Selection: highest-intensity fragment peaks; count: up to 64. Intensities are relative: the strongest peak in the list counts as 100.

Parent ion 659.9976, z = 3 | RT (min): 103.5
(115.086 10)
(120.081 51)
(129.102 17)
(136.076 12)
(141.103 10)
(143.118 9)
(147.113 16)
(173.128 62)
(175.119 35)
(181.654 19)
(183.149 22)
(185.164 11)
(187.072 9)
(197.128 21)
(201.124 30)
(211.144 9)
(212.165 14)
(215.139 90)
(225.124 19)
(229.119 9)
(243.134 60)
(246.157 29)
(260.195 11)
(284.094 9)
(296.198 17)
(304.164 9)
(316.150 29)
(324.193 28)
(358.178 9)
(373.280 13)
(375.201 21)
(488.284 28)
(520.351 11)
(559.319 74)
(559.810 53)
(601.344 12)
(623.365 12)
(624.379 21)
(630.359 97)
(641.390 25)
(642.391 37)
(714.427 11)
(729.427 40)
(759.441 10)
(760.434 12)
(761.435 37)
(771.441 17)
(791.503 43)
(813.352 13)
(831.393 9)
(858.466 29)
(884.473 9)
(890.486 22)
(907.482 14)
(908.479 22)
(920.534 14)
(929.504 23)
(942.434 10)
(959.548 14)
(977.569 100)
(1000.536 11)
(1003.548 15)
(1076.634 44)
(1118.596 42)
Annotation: 175.12 [y1] | 246.16 [y2] | 375.20 [y3] | 488.28 [y4] | 559.32 [y5] | 630.36 [y6] | 729.43 [y7] | 858.47 [y8] | 929.50 [y9] | 1000.54 [y10] | 243.13 [b2] | 358.18 [y3-NH3] | 225.12 [b2-H2O] | 324.19 [b3-H2O] | 813.35 [b8-H2O] | 215.14 [a2] | 120.08 [imm(F)]
Interpretation: ELVASDESFAAEVAALEAR - near certain
Species: Mycobacterium tuberculosis
Likely interfering peptide: ELVGEGTLFLLK/2 at m/z 659.88, with 147.11 [y1] | 260.20 [y2] | 373.28 [y3] | 520.35 [y4] | 791.50 [y7] | 977.57 [y9] | 1076.63 [y10]

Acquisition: The origin of the sample is Mycobacterium tuberculosis H37Rv. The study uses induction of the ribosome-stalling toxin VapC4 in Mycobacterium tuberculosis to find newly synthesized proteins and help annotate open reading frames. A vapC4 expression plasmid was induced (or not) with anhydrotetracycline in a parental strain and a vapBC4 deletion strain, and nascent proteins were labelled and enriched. The sample was digested using trypsin. The instrument was Orbitrap Eclipse.